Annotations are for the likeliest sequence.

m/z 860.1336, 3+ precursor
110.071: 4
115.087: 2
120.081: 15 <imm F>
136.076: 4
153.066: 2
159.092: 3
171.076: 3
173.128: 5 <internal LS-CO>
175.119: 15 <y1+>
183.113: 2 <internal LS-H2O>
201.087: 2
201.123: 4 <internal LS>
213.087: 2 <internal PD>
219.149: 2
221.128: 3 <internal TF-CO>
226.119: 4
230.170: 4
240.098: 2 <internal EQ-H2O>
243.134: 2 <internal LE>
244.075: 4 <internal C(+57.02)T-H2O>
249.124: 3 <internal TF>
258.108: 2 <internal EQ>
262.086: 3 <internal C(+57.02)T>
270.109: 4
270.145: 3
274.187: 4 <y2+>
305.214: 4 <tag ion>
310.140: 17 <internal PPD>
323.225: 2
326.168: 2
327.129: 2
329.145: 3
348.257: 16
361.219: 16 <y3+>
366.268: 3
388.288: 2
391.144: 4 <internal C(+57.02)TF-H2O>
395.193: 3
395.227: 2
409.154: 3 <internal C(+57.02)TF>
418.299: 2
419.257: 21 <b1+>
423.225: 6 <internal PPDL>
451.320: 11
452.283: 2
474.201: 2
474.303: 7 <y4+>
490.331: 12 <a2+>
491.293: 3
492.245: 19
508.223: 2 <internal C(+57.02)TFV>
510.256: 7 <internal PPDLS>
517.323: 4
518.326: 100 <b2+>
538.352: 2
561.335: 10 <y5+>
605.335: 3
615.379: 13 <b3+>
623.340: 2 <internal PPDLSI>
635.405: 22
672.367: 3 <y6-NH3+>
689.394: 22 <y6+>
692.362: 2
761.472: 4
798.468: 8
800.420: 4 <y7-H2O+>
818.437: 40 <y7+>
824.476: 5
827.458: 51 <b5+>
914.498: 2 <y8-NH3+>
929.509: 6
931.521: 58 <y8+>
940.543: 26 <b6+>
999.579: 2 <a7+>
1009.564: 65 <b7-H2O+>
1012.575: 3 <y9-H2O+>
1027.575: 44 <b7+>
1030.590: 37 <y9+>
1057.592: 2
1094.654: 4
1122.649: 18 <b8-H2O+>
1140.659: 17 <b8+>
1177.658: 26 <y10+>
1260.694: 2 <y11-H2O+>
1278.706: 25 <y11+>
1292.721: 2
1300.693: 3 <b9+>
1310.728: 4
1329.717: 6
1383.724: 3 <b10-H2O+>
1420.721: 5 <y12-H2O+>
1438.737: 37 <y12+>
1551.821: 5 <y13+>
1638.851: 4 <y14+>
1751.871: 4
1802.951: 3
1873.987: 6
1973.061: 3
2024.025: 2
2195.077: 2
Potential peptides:
1) (+304.21)-NVPPDLSIC(+57.02)TFVLEQSLSVR - 99%
Modifications: a TMTpro tag on the N-terminus and carbamidomethylation on C9 | Elemental formula: C108[13C]7H189N27[15N]2O35S | Theoretical neutral mass: 2577.3797 Da | Mass error: -0.3 ppm | Matched intensity: 79% | Protein's organism: Rattus norvegicus | Neutral mass: 2577.379 Da | Residues whose order the peaks leave open: P4-D5

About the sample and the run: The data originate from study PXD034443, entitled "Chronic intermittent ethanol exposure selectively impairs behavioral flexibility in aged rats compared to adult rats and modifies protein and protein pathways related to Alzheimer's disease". Source species: Rattus norvegicus. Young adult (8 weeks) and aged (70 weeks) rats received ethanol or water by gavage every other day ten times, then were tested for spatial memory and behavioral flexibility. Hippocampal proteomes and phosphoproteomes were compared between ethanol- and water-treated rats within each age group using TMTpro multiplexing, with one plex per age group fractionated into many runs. Conditions of this sample: material: hippocampus; time: young adult (8 weeks old at start); tmt mix: ethanol gavage and water gavage rats; fraction: 7. The enzyme used for digestion was trypsin. Source instrument: Q Exactive HF.